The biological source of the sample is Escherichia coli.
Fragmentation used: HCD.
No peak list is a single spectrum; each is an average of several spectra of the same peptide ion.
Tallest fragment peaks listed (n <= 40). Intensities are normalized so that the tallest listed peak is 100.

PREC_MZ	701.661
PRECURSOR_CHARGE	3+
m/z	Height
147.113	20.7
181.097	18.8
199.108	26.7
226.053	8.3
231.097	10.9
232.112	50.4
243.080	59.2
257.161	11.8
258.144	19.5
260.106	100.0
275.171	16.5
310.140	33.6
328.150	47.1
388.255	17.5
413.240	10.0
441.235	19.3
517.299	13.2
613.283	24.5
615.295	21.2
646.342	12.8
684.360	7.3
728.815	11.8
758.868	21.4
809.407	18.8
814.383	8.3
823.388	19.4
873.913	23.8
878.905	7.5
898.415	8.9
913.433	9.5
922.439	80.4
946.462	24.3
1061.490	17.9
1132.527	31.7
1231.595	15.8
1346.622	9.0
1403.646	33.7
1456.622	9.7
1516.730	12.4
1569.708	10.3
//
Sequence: VC(cam)PTELGDVADHYEELQK
Conf.: almost certain, 99%
Competing matches: none close
Modifications: carbamidomethylation on C2
Theoretical neutral mass: 2101.9626 Da
Explained intensity: 86%
Bonds covered: 16 of 17
Marked peaks:
147.11  y(1)
181.10  internal PT-H2O
199.11  internal PT
231.10  internal TE
232.11  a(2)
257.16  y(2)-H2O
258.14  y(2)-NH3
260.11  b(2)
275.17  y(2)
310.14  internal PTE-H2O
328.15  internal PTE
388.26  y(3)
441.24  internal PTEL
517.30  y(4)
613.28  internal PTELGD
615.30  y(16)+++
646.34  y(5)
758.87  y(13)++
809.41  y(6)
814.38  y(14)-H2O++
823.39  y(14)++
873.91  y(15)++
913.43  y(16)-H2O++
922.44  y(16)++
946.46  y(7)
1061.49  y(8)
1132.53  y(9)
1231.60  y(10)
1346.62  y(11)
1403.65  y(12)
1516.73  y(13)